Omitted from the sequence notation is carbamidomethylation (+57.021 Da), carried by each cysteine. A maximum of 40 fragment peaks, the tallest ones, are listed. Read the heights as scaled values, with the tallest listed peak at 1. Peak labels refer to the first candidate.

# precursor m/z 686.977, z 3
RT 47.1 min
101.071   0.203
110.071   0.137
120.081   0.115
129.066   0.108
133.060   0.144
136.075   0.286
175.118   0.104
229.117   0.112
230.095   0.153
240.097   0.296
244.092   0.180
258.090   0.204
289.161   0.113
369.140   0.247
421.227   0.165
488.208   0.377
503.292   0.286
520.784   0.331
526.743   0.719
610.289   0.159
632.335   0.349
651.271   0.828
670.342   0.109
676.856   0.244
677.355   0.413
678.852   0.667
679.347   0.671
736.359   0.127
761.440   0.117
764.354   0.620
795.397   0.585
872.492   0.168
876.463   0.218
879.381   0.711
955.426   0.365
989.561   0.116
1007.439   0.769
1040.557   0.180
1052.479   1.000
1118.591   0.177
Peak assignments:
- 175.12: y1
- 289.16: y2
- 503.29: y4
- 632.34: y5
- 795.40: y6
- 955.43: y7
- 1052.48: y8
- 526.74: y8^2+
- 488.21: b4
- 651.27: b5
- 764.35: b6
- 879.38: b7
- 1007.44: b8
- 736.36: a6
- 229.12: int(LD)
- 230.10: int(PC-CO)
- 244.09: int(DQ)
- 258.09: int(PC)
- 101.07: immonium Q
- 136.08: immonium Y
Top hit: RTDDYLDQPCYETINR
Conf.: 99%
PTMs: only the fixed ones | Elemental formula: C86H131N25O32S | Calculated mass: 2057.9113 Da | Share of listed intensity explained: 63% | Bonds covered: 11 of 15 | Protein: Rab GDP dissociation inhibitor beta (GDI2, P50395) | Location: 193-208 | Taxon: Homo sapiens | Residues the ladder does not order: R1-D4, T13-I14

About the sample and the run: Source organism: Homo sapiens. Sample conditions: extract: whole proteome; method: triplex SILAC (light/medium/heavy), basic reversed-phase fractionation, Q Exactive; silac mix: light lenalidomide 1 uM, medium lenalidomide 10 uM, heavy DMSO; fraction: 14. Fragmentation | HCD.